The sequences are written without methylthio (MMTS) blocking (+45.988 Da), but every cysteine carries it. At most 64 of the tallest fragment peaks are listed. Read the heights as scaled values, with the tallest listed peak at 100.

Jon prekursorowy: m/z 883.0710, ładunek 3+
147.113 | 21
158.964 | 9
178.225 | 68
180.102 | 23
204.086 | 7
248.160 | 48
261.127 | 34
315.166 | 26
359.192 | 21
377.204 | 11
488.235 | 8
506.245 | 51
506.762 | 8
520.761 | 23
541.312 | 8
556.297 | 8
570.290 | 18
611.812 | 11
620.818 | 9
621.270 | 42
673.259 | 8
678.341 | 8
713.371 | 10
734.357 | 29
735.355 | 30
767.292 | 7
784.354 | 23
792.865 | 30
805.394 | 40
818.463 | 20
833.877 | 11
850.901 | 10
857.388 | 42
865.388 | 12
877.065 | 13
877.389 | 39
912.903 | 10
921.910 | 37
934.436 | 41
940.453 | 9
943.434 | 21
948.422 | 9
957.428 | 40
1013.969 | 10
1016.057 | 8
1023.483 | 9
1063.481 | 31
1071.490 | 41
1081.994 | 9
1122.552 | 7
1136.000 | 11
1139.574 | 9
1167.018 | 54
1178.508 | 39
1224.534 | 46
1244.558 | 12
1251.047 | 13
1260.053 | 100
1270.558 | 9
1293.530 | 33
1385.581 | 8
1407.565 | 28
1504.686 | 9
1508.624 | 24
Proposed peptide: KAN[Deamidated]GNARPETVTNDDEEALDEETK (prob. 98%)
PTMs: deamidation on N3 | Theoretical neutral mass: 2646.1893 Da | Error: +0.7 ppm | Matched intensity: 79% | Backbone bonds with an ion: 18 of 23 | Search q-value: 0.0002 | Source protein: RNA-binding protein 25 (Rbm25, B2RY56) | Protein positions: 177-200 | Taxon: Mus musculus | Precursor neutral mass: 2646.191 Da
Peak labels:
147.113 | 21 "y1"
158.964 | 9 "unknown"
178.225 | 68 "unknown"
180.102 | 23 "y3-H2O++"
204.086 | 7 "unknown"
248.160 | 48 "y2"
261.127 | 34 "unknown"
315.166 | 26 "b3"
359.192 | 21 "y3-H2O"
377.204 | 11 "y3"
488.235 | 8 "y4-H2O"
506.245 | 51 "y4"
506.762 | 8 "unknown"
520.761 | 23 "b10++"
541.312 | 8 "unknown"
556.297 | 8 "unknown"
570.290 | 18 "b11++"
611.812 | 11 "b12-H2O++"
620.818 | 9 "b12++"
621.270 | 42 "y5"
673.259 | 8 "unknown"
678.341 | 8 "unknown"
713.371 | 10 "b7"
734.357 | 29 "y6"
735.355 | 30 "b14++"
767.292 | 7 "unknown"
784.354 | 23 "b15-NH3++"
792.865 | 30 "b15++"
805.394 | 40 "y7"
818.463 | 20 "unknown"
833.877 | 11 "unknown"
850.901 | 10 "unknown"
857.388 | 42 "b16++"
865.388 | 12 "unknown"
877.065 | 13 "p-H2O+++"
877.389 | 39 "p-NH3+++"
912.903 | 10 "b17-H2O++"
921.910 | 37 "b17++"
934.436 | 41 "y8"
940.453 | 9 "unknown"
943.434 | 21 "unknown"
948.422 | 9 "b18-H2O++"
957.428 | 40 "b18++"
1013.969 | 10 "b19++"
1016.057 | 8 "unknown"
1023.483 | 9 "b10-NH3"
1063.481 | 31 "y9"
1071.490 | 41 "b20++"
1081.994 | 9 "unknown"
1122.552 | 7 "b11-NH3"
1136.000 | 11 "b21++"
1139.574 | 9 "b11"
1167.018 | 54 "y21++"
1178.508 | 39 "y10"
1224.534 | 46 "y22++"
1244.558 | 12 "unknown"
1251.047 | 13 "b23++"
1260.053 | 100 "y23++"
1270.558 | 9 "unknown"
1293.530 | 33 "y11"
1385.581 | 8 "unknown"
1407.565 | 28 "y12"
1504.686 | 9 "unknown"
1508.624 | 24 "y13"

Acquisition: Sample source (organism): Mus musculus. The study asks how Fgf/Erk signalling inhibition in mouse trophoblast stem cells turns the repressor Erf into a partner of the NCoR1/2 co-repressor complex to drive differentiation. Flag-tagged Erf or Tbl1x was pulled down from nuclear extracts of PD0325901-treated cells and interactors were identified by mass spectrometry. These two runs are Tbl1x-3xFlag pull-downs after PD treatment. Experimental condition: strain: TSGFP trophoblast stem cell line; material: trophoblast stem cells; genotype: Tbl1x-3xFlag overexpression; treatment: PD0325901; dose: 3 µM; extract: anti-FLAG co-immunoprecipitation of nuclear extract, on-bead digest; method: Orbitrap Fusion Lumos. Proteolysis: trypsin. Frag. method: HCD.